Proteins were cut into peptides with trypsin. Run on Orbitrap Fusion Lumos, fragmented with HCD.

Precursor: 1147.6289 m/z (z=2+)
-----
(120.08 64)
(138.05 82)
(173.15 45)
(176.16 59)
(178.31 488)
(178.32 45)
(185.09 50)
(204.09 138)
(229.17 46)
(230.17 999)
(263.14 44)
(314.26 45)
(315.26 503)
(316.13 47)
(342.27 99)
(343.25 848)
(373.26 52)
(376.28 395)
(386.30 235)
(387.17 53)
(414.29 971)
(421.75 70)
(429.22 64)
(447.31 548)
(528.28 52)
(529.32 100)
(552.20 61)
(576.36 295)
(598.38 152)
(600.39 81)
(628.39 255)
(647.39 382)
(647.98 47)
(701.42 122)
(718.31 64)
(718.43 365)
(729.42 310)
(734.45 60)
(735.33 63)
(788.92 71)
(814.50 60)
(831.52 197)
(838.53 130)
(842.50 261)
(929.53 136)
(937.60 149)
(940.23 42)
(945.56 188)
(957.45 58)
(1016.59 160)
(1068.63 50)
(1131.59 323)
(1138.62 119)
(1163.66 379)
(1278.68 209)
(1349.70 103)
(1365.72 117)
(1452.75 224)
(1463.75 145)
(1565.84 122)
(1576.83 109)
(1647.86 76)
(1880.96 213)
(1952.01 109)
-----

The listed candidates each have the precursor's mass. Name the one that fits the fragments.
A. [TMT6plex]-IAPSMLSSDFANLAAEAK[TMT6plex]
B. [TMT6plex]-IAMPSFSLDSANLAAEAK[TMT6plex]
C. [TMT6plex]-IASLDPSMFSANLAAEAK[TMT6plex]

[TMT6plex]-IAPSMLSSDFANLAAEAK[TMT6plex], listed as A.

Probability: 0.99
Annotation: {"whole tag": 230.17, "b2": 414.29, "b1": 343.25, "y2": 447.31, "a1": 315.26, "y1": 376.28, "y4": 647.39, "y9": 1163.66, "y5": 718.43, "b9": 1131.59, "b5": 729.42, "y3": 576.36, "b6": 842.50, "a2": 386.30, "y12": 1452.75, "y16": 1880.96, "y6": 831.52, "y7": 945.56, "y8": 1016.59, "b4": 598.38, "b12": 1463.75, "b7": 929.53, "y13": 1565.84, "a5": 701.42, "precursor-H2O 2+": 1138.62, "y11": 1365.72, "y17": 1952.01, "b13": 1576.83, "b11": 1349.70, "b14": 1647.86, "imm. F": 120.08, "PSML internal": 429.22, "a6": 814.50, "APSM internal": 387.17, "PS internal": 185.09, "PSM internal": 316.13}